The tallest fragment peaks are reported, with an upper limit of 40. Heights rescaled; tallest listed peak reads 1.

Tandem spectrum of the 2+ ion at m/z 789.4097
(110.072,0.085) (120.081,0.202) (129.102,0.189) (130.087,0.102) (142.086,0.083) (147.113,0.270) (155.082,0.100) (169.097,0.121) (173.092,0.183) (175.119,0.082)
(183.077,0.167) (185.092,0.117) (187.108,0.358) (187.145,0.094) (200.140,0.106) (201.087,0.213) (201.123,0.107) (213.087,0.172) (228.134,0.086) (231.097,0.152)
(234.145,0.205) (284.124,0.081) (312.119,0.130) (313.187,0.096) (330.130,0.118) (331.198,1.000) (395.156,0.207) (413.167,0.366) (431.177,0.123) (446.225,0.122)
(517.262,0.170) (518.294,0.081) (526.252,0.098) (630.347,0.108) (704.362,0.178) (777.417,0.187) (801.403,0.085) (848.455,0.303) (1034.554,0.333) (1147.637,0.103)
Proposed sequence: EAETIK[Carboxymethyl]AFIADPSK (prob. 75%)
Neutral mass: 1576.805 Da
Assigned peaks:
ion	m/z
Imm-F	120.081
y1-H2O	129.102
y1-NH3	130.087
y1	147.113
a2	173.092
b2-H2O	183.077
int(PS)	185.092
b2	201.087
int(DP)	213.087
int(ET)	231.097
y2	234.145
int(ADP)	284.124
b3-H2O	312.119
y3-H2O	313.187
b3	330.130
y3	331.198
b4-H2O	413.167
b4	431.177
y4	446.225
y5	517.262
int(IK[Carboxymethyl]AF)	518.294
b5-H2O	526.252
y6	630.347
y7	777.417
b7	801.403
y8	848.455
y9	1034.554
y10	1147.637

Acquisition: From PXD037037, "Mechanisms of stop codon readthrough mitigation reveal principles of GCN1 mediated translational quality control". The study's record names Caenorhabditis elegans and Homo sapiens. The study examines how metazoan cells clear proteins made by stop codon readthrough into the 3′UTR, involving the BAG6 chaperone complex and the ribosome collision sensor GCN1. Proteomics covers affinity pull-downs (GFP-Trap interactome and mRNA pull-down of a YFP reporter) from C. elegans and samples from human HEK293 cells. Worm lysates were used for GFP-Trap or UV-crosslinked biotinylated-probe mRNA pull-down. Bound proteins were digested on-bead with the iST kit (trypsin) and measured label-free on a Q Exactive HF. The peptides come from proteins digested with trypsin. Recorded with HCD fragmentation (instrument: Q Exactive HF).